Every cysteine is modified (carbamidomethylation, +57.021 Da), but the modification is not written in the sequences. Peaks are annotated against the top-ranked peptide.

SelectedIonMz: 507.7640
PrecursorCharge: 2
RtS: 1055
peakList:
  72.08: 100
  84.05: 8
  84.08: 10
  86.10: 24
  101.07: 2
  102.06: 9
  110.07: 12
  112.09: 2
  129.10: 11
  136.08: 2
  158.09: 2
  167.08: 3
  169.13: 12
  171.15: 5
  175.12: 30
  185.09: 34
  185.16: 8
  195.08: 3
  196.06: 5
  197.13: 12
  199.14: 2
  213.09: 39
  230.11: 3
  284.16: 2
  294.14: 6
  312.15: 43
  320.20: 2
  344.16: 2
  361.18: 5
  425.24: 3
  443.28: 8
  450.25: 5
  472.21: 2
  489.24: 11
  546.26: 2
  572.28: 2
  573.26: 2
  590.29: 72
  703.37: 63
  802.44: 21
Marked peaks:
mz,ion
175.12,y1 +R
361.18,y3 +AD
489.24,y4 +Q
590.29,y5 +T
703.37,y6 +I
802.44,y7 +V
450.25,y8(2+) +P
213.09,b2 +DP
312.15,b3 +V
425.24,b4 +I
158.09,y1-NH3
344.16,y3-NH3
472.21,y4-NH3
572.28,y5-H2O
573.26,y5-NH3
195.08,b2-H2O
294.14,b3-H2O
185.09,a2
284.16,a3
169.13,int(PV-CO)
197.13,int(PV)
230.11,int(TQ)
72.08,imm V
84.05,imm Q-NH3
86.10,imm L/I
101.07,imm Q
112.09,imm R-NH3
Candidates, best first:
* DPVITQADR (99%)
Modifications: none | Chemical formula: C42H71N13O16 | Theoretical neutral mass: 1013.5142 Da | Precursor error: -0.7 ppm | Bond coverage: 7 of 8 | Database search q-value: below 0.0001 | Protein: Soluble lytic murein transglycosylase SdpA (sdpA, A0A0H3C7P1) | Residues: 429-437

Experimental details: This sample is of Caulobacter vibrioides origin. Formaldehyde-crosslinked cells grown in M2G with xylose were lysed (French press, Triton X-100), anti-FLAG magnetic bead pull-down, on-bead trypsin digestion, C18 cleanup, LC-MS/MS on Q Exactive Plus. Proteins were subjected to digestion with trypsin. Fragmentation by HCD; spectra measured on Q Exactive Plus.